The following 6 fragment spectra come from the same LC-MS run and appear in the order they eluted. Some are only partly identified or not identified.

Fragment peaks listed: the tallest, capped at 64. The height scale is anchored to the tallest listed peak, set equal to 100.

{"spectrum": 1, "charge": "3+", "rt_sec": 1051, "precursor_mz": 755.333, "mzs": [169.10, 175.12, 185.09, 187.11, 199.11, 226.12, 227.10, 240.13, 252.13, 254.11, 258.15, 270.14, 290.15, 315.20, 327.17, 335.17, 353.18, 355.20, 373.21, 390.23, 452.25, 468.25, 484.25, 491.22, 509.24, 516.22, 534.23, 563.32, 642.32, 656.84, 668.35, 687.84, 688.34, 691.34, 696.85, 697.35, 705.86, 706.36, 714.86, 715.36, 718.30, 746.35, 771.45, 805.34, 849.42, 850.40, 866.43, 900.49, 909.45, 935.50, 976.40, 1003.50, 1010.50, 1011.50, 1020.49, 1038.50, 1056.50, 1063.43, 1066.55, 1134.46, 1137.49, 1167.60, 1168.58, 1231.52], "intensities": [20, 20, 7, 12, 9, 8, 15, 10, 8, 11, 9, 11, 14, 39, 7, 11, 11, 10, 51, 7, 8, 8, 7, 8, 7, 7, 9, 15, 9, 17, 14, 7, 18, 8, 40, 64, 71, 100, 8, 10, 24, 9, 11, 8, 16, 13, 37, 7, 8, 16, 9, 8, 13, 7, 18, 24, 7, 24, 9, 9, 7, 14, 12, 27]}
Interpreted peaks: 175.12 = y1+ +R, 290.15 = y2+ +D, 718.30 = y6+, 805.34 = y7+ +S, 976.40 = y9+ +GN, 1063.43 = y10+ +S, 1134.46 = y11+ +A, 1231.52 = y12+ +P, 935.50 = b10-H3PO4+, 468.25 = b10-H3PO4++
Ranking:
1. KLAAGAES[Phospho]PQPASGNSPSEDDR	0.90
Molecular formula: C88H143N28O40P
Calculated mass: 2262.9754 Da
Intensity explained: 15%
Cleavages seen: 8 of 21
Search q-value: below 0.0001
Source protein: Protein kinase C epsilon type (Prkce, P16054)

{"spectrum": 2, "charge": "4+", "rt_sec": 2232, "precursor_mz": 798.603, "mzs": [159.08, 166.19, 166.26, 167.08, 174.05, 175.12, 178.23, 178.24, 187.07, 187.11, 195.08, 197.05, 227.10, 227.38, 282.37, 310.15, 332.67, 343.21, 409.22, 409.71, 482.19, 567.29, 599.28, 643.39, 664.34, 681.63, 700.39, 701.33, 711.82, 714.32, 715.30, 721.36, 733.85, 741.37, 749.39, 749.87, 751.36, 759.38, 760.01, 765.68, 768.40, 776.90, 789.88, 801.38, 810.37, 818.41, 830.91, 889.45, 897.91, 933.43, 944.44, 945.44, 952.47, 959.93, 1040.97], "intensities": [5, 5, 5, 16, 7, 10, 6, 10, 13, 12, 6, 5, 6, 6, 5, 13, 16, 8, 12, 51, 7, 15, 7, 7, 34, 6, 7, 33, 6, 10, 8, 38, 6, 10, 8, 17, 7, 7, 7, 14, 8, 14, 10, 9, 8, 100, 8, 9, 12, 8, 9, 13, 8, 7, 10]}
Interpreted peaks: 175.12 = y1+ +R, 409.22 = y3+ +SF, 567.29 = y5+ +SA, 664.34 = y6+ +P, 332.67 = y6++, 721.36 = y7+ +G, 818.41 = y8+ +P, 409.71 = y8++, 889.45 = y9+ +A, 187.07 = b2+ +AD, 801.38 = y8-NH3+, 482.19 = b5-H3PO4+, 159.08 = a2+, 227.10 = internal EP
Ranking:
1. ADEPS[Phospho]PPAEEKDEGGGKEAAADAAPGPSASFR	0.90
Molecular formula: C130H200N37O55P
Calculated mass: 3190.3728 Da
Intensity explained: 46%
Cleavages seen: 8 of 31
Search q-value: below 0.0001
Source protein: General transcription factor 3C polypeptide 4 (Gtf3c4, Q8BMQ2)

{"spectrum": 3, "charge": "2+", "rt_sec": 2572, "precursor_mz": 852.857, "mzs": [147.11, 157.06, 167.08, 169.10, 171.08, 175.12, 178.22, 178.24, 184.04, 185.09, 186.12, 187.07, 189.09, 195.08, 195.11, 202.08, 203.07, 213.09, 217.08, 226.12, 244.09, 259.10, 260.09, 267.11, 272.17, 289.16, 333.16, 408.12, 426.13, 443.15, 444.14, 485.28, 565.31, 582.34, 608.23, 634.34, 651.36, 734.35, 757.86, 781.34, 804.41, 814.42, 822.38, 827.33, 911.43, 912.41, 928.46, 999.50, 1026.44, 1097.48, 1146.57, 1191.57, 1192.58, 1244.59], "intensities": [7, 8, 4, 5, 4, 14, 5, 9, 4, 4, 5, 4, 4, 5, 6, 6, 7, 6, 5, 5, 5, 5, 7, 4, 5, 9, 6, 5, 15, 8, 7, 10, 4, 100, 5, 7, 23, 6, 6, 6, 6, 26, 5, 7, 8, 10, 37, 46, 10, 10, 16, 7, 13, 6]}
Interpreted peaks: 175.12 = y1+ +R, 289.16 = y2+ +N, 485.28 = y4+ +PV, 582.34 = y5+ +P, 1026.44 = y8+ +NYS[Phospho], 1097.48 = y9+ +A, 203.07 = b2+ +SD, 260.09 = b3+ +G, 608.23 = b6+ +SNF, 565.31 = y5-NH3+, 651.36 = y6-H3PO4+, 814.42 = y7-H3PO4+, 928.46 = y8-H3PO4+, 999.50 = y9-H3PO4+, 1146.57 = y10-H3PO4+, 443.15 = b5-H2O+, 444.14 = b5-NH3+, 195.11 = internal PP, 202.08 = internal SN, 259.10 = internal GSN, 333.16 = internal NFA
Ranking:
1. SDGSNFANYS[Phospho]PPVNR	0.99
Molecular formula: C69H102N21O28P
Calculated mass: 1703.6941 Da
Intensity explained: 64%
Cleavages seen: 8 of 14
Source protein: AMSH-like protease (Stambpl1, Q76N33)

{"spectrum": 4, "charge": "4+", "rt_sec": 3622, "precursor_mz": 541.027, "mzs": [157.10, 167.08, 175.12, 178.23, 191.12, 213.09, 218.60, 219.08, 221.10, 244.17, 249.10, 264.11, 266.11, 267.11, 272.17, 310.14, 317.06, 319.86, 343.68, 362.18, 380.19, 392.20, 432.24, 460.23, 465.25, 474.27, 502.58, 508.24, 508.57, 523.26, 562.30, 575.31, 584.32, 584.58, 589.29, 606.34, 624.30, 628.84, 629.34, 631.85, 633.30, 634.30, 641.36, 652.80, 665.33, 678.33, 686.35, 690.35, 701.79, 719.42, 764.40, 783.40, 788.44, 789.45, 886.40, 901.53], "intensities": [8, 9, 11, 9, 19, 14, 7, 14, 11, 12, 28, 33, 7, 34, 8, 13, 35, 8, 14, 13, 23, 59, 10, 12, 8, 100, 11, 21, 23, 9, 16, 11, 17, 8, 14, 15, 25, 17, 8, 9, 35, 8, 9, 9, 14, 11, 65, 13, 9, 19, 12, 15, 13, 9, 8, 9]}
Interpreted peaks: 175.12 = y1+ +R, 474.27 = y4+ +PTT, 589.29 = y5+ +D, 686.35 = y6+ +P, 343.68 = y6++, 783.40 = y7+ +P, 392.20 = y7++, 267.11 = b2+ +EH, 380.19 = b3+ +L, 633.30 = b11++, 460.23 = b12+++ +L, 249.10 = b2-H2O+, 362.18 = b3-H2O+, 562.30 = b5-H3PO4+, 584.32 = b11-H3PO4++, 624.30 = b11-H2O++, 213.09 = internal PD, 310.14 = internal PPD, 508.24 = internal PPDPT, 606.34 = internal PPRSPA
Ranking:
1. EHLLS[Phospho]PPRSPALPPDPTTR	0.70
2. EHLLSPPRS[Phospho]PALPPDPTTR	0.30
Localization is not certain.
Source protein: Protein shisa-7 (Shisa7, Q8C3Q5)

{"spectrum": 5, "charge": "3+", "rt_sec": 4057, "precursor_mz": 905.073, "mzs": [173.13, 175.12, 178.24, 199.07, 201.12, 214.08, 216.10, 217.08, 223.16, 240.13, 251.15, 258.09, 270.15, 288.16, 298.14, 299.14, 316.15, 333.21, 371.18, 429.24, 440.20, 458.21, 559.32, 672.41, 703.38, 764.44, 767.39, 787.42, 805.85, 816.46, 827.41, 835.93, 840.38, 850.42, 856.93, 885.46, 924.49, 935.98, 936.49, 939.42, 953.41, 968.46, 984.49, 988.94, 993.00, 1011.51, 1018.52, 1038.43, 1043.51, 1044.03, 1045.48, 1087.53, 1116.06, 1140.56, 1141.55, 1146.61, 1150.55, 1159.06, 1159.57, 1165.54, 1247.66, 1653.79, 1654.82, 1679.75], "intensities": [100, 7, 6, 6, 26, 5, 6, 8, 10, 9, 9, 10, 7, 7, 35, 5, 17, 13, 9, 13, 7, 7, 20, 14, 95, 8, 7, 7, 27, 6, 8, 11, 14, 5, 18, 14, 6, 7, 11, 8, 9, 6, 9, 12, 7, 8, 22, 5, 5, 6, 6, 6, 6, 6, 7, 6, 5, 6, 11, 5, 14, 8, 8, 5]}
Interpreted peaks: 333.21 = y3+ +SVK, 703.38 = y6+ +PC[Carbamidomethyl]L, 816.46 = y7+ +I, 1018.52 = y9+ +DS, 1146.61 = y10+ +K, 1247.66 = y11+ +T, 201.12 = b2+ +SL, 288.16 = b3+ +S, 270.15 = b3-H2O+, 173.13 = a2+, 298.14 = internal DSI-H2O, 316.15 = internal DSI, 371.18 = internal IPC[Carbamidomethyl], 458.21 = internal SIPC[Carbamidomethyl]
Ranking:
1. SLSGSTNTVS[Phospho]S[Phospho]EGVTKDSIPC[Carbamidomethyl]LSVK	0.15
2. SLSGS[Phospho]TNTVS[Phospho]SEGVTKDSIPC[Carbamidomethyl]LSVK	0.10
3. SLSGS[Phospho]TNTVSS[Phospho]EGVTKDSIPC[Carbamidomethyl]LSVK	0.05
4. SLSGSTNT[Phospho]VSS[Phospho]EGVTKDSIPC[Carbamidomethyl]LSVK	0.05
5. other	0.65
Localization is not certain.

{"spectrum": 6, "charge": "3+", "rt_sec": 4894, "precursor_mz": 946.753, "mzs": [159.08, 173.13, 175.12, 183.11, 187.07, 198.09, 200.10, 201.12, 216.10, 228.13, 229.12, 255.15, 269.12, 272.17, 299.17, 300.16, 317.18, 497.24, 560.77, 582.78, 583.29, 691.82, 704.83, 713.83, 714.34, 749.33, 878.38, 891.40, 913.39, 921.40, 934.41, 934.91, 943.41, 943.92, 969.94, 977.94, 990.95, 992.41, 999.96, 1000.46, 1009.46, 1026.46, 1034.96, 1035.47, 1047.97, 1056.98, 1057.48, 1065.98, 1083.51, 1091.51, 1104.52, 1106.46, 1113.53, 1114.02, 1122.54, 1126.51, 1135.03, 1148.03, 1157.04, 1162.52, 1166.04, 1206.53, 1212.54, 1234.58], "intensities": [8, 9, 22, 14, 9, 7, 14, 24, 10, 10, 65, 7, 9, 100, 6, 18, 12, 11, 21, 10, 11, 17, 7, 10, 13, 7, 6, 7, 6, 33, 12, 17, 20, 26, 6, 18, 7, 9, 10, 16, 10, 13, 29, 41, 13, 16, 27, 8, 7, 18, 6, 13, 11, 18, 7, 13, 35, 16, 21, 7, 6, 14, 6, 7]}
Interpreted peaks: 175.12 = y1+ +R, 272.17 = y2+ +P, 229.12 = b2+ +LD, 300.16 = b3+ +A, 1057.48 = b18++, 255.15 = y2-NH3+, 582.78 = y10-H3PO4++, 713.83 = y12-H3PO4++, 943.41 = y16-H3PO4++, 999.96 = y17-H3PO4++, 1056.98 = y18-H3PO4++, 1113.53 = y19-H3PO4++, 1157.04 = y20-H3PO4++, 497.24 = b5-H2O+, 201.12 = a2+, 714.34 = y12-H3PO4++ iso1, 943.92 = y16-H3PO4++ iso1, 1000.46 = y17-H3PO4++ iso1, 1114.02 = y19-H3PO4++ iso1
Ranking:
1. LDAQSLNLSQEDFDRYMSGQTS[Phospho]PR	0.85
2. LDAQSLNLSQEDFDRYMS[Phospho]GQTSPR	0.10
Localization is not certain.
Molecular formula: C115H181N34O46PS
Calculated mass: 2837.2328 Da
Intensity explained: 44%
Cleavages seen: 5 of 23
Source protein: Rab5 GDP/GTP exchange factor (Rabgef1, Q9JM13)

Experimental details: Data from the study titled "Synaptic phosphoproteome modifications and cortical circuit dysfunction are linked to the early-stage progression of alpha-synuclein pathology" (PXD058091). Organism: Mus musculus. The peptides result from digestion with trypsin. Fragment spectra were generated by HCD and measured on Orbitrap Fusion Lumos.